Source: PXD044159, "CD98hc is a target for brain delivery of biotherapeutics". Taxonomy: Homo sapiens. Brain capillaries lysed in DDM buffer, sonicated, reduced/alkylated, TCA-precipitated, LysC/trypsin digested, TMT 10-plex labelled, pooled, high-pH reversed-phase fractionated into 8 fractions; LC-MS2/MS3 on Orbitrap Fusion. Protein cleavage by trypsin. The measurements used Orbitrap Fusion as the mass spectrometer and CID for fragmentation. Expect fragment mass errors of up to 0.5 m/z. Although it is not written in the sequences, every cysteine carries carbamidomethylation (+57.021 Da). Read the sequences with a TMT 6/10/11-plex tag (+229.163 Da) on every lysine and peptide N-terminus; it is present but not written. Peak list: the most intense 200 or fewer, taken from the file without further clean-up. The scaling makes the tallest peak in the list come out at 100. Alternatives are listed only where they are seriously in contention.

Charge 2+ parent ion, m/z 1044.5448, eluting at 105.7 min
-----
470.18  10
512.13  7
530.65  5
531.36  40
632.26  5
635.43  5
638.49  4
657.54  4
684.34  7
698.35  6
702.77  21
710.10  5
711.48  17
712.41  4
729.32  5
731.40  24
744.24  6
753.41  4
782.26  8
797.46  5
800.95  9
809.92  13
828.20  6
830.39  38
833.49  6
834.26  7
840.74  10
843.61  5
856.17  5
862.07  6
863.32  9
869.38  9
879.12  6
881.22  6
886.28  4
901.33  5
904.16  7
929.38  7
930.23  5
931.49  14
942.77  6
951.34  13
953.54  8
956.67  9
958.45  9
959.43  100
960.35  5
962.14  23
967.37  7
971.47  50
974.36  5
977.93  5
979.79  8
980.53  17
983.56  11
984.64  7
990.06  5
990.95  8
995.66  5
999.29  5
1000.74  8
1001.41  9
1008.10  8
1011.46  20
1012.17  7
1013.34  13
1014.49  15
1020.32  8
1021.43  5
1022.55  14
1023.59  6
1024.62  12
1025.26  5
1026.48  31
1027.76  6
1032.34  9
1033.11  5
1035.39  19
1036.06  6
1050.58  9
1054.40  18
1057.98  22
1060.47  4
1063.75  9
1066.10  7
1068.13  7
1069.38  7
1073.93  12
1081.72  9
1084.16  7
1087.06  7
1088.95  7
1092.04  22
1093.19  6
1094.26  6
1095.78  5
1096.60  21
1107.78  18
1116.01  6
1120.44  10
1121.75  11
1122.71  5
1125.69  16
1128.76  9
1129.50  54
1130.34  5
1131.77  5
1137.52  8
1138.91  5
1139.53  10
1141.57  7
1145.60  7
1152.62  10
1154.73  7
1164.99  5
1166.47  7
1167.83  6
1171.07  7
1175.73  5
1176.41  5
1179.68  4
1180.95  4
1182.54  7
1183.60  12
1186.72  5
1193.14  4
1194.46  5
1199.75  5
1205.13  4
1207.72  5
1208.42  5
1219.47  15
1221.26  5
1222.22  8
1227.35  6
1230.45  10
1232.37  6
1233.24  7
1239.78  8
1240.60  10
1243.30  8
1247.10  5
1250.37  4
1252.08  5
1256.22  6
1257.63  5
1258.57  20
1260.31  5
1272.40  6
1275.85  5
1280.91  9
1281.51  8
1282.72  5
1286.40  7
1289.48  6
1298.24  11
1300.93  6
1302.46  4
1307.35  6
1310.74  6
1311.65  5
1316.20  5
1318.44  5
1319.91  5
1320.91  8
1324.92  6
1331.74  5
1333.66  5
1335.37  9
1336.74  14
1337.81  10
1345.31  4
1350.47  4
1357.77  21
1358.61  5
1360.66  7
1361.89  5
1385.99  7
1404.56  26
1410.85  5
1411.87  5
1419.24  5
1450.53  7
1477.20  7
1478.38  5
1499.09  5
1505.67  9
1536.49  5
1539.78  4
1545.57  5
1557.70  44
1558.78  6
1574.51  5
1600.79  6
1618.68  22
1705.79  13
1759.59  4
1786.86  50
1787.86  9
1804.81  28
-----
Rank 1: VSDTVVEPYNATLSVHQ
Conf.: 0.99
Modifications: only the fixed ones
Elemental formula: C89[13C]4H147N22[15N]O31
Error: +0.6 ppm
Share of listed intensity explained: 35%
Backbone bonds with an ion: 14 of 16
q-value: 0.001
Precursor neutral mass: 2087.075 Da
Order not shown by the fragments: V1-D3
Peak assignments: y4 470.18; b3 531.36; b4 632.26; y6 684.34; b5 731.40; b6 830.39; y8 869.38; a7 931.49; b7 959.43; b7 M+1 960.35; b16^2 971.47; y9-H2O 1014.49; y9 1032.34; prec-H2O^2 1035.39; y10 1129.50; y10 M+1 1130.34; b9 1219.47; y11-H2O 1240.60; y11 1258.57; b10 1333.66; y12 1357.77; y12 M+1 1358.61; b11 1404.56; b12 1505.67; y14 1557.70; y14 M+1 1558.78; b13-H2O 1600.79; b13 1618.68; b14 1705.79; b15-H2O 1786.86; b15 1804.81